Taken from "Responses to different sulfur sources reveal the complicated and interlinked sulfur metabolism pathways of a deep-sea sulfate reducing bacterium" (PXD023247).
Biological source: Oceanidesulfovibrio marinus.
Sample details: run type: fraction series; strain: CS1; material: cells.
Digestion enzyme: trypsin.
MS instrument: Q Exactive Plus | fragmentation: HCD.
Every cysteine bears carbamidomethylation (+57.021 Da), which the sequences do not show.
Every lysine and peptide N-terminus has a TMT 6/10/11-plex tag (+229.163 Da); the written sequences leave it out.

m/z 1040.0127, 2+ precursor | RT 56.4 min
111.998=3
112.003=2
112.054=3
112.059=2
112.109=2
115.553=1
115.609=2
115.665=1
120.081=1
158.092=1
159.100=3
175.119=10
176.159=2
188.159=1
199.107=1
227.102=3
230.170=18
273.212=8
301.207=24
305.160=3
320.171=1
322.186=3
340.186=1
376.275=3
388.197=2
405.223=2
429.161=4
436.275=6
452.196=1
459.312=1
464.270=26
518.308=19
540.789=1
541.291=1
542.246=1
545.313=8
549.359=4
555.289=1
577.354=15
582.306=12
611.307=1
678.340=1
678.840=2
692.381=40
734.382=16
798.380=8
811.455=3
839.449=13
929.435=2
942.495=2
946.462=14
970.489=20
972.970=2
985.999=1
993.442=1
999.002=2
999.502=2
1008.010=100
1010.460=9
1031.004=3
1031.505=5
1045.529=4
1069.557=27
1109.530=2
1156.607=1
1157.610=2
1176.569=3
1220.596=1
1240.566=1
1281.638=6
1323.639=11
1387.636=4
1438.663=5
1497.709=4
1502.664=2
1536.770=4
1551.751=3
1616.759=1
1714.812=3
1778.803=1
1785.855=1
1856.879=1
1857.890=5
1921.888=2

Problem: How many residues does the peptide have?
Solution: 15 residues.

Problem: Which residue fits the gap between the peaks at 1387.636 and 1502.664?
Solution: Delta = 115.028; match: aspartate (D) (residue mass 115.027).

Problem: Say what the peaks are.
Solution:
175.119,y1 +R
322.186,y2 +F
582.306,y4 +LM[Oxidation]
798.380,y6 +TD
1010.460,y8 +PD
1109.530,y9 +V
1240.566,y10 +M
1387.636,y11 +F
1502.664,y12 +D
1778.803,y14 +YI
301.207,b1 +A
464.270,b2 +Y
577.354,b3 +I
692.381,b4 +D
839.449,b5 +F
970.489,b6 +M
1069.557,b7 +V
1281.638,b9 +PD
1497.709,b11 +TD
158.092,y1-NH3
305.160,y2-NH3
405.223,y3-CH4SO
452.196,y3-NH3
518.308,y4-CH4SO
734.382,y6-CH4SO
946.462,y8-CH4SO
993.442,y8-NH3
1045.529,y9-CH4SO
1176.569,y10-CH4SO
1323.639,y11-CH4SO
1438.663,y12-CH4SO
1551.751,y13-CH4SO
1714.812,y14-CH4SO
273.212,a1
436.275,a2
549.359,a3
811.455,a5
942.495,a6
1008.010,p-CH4SO^2
1031.004,p-H2O^2
429.161,int. PDTD
542.246,int. PDTDL
120.081,imm. F
230.170,intact tag
1031.505,p-H2O^2 iso1

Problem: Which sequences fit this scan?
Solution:
1. AYIDFMVPDTDLM[Oxidation]FR	very high, 99%

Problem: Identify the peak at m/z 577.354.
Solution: m/z 577.354, ion b3, the first 3 residues (AYI), charge 1+.

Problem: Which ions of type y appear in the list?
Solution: y1, y2, y4, y6, y8, y9, y10, y11, y12 and y14.